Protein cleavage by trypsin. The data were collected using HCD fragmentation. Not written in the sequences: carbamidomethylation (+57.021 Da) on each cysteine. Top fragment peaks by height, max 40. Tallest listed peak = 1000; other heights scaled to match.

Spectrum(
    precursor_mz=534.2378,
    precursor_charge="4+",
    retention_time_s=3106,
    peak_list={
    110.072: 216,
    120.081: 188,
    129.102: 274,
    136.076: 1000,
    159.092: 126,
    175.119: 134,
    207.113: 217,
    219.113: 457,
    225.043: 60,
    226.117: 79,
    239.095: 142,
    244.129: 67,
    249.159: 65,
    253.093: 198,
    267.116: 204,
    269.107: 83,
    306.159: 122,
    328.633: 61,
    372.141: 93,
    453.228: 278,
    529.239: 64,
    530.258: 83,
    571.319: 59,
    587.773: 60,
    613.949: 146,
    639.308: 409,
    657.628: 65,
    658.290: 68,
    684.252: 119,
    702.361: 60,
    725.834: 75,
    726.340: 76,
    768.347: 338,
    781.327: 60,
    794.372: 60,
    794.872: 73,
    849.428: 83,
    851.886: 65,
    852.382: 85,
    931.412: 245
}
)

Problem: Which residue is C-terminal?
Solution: Arginine (R)

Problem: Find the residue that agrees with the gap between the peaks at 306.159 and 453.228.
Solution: The interval measures 147.069 and matches phenylalanine (F), residue mass 147.068.

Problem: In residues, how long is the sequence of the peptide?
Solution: 15 residues.

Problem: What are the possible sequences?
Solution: YMHDHYLDKYEWFMR, 99%

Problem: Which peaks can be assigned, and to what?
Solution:
imm. H: 110.072
imm. F: 120.081
imm. Y: 136.076
imm. W: 159.092
y1: 175.119
internal DK: 244.129
internal HD: 253.093
a2: 267.116
internal MH: 269.107
y2: 306.159
y3: 453.228
internal DHYL: 529.239
y7 2+: 530.258
y8 2+: 587.773
y13 3+: 613.949
y4: 639.308
y14 3+: 657.628
b5: 684.252
y5: 768.347
y11 2+: 794.372
y11 2+ isotope: 794.872
y12 2+: 851.886
y12 2+ isotope: 852.382
y6: 931.412

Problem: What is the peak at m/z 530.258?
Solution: m/z 530.258 is identified as y7 2+, representing the last 7 residues (KYEWFMR), charge 2+.

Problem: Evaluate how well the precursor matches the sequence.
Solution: The calculated m/z equals 534.2382; accordingly, the error equals -0.7 ppm.

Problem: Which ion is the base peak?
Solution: It is imm. Y at m/z 136.076: the immonium ion of tyrosine.

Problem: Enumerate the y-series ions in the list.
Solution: y1, y2, y3, y4, y5, y6, y7, y8, y11, y12, y13 and y14.